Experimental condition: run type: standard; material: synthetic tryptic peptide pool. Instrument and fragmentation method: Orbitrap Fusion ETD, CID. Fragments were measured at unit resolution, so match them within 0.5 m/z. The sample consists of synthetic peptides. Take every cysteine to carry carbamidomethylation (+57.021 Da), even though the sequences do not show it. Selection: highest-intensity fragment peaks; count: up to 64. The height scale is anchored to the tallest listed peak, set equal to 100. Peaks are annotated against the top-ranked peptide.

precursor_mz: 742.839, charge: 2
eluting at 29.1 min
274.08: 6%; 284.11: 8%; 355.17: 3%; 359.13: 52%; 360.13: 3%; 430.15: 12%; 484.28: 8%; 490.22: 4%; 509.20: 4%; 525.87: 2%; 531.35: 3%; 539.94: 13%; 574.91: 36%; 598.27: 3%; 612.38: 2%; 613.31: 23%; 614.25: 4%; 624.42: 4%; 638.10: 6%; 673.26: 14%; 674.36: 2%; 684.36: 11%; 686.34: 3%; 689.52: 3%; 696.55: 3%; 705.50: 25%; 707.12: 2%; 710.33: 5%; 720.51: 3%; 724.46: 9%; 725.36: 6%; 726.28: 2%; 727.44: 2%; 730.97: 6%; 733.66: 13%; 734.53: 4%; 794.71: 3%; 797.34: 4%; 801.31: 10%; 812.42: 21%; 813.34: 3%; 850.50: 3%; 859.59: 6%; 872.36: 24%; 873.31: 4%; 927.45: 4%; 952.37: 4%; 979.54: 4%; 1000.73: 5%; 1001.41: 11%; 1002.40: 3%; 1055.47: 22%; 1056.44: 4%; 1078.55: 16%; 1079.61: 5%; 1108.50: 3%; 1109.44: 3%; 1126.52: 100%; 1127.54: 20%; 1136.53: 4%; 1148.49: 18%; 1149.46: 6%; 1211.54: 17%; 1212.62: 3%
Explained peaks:
359.13  y4
430.15  y5 +A
673.26  y7 +DQ
801.31  y8 +Q
872.36  y9 +A
1001.41  y10 +E
1211.54  y12 +PL
274.08  b3 +MAA
484.28  b5 +PL
613.31  b6 +E
684.36  b7 +A
812.42  b8 +Q
927.45  b9 +D
1055.47  b10 +Q
1126.52  b11 +A
1108.50  b11-H2O
1109.44  b11-NH3
733.66  precursor-H2O++
360.13  y4 isotope
614.25  b6 isotope
674.36  y7 isotope
813.34  b8 isotope
873.31  y9 isotope
1002.40  y10 isotope
1056.44  b10 isotope
1127.54  b11 isotope
1212.62  y12 isotope
Leading candidate: MAAPLEAQDQAPGEG (near certain)
Molecular formula: C61H97N17O24S; Monoisotopic mass: 1483.6613 Da; Cleavages seen: 8 of 14; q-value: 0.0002; Neutral mass: 1483.663 Da; Order not fixed by the main ion series: M1-A3, P4-L5, P12-G15